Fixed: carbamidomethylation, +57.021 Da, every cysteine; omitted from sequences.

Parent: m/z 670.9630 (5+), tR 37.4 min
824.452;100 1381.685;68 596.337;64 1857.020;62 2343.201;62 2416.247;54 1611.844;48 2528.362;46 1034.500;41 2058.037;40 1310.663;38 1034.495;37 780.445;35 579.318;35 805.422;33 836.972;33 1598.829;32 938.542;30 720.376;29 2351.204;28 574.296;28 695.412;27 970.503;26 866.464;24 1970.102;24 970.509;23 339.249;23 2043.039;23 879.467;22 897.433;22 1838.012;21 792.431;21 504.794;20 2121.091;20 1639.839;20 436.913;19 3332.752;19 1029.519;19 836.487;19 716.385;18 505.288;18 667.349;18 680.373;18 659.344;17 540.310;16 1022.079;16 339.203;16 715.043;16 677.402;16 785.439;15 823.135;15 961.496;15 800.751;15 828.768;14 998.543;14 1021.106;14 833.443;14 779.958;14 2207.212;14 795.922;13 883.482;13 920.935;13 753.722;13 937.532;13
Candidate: KPLQEVEIAAITHGALQGLAYLHSHTM[+15.9949]IHR
Estimated confidence: 99%
Not ruled out: none found
Modifications: oxidation on M27; Theoretical neutral mass: 3349.7717 Da; Precursor error: +2.0 ppm; Share of listed intensity explained: 52%; Bond coverage: 16 of 29; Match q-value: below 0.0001; Measured neutral mass: 3349.779 Da; Order not fixed by the main ion series: P2-E5, H13-L16, Q17-G18, S24-R30
Ion assignments: {"339.203": "b6-H2O^2", "504.794": "b9^2", "540.310": "b10^2", "574.296": "y9^2", "579.318": "b5-NH3", "596.337": "b5", "667.349": "parent-H2O^5", "677.402": "b6-H2O", "695.412": "b6", "720.376": "y19^3", "805.422": "y22^3", "824.452": "b7", "833.443": "y7-CH4SO", "836.487": "b16^2", "897.433": "y7", "937.532": "b8", "970.503": "y8-CH4SO", "1029.519": "y18^2", "1034.495": "y8", "1310.663": "y10", "1381.685": "y11", "1611.844": "y29^2", "1857.020": "b18", "1970.102": "b19", "2058.037": "y18", "2343.201": "y21"}

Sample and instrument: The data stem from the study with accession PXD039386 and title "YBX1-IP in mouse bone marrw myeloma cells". Organism(s): Mus musculus. Experimental condition: material: bone marrow myeloma cells; treatment: immunoprecipitation with anti-YBX1 antibody; extract: YBX1 immunoprecipitate, in-gel trypsin digest. Digestion: trypsin. Fragmentation: CID; instrument: Q Exactive HF.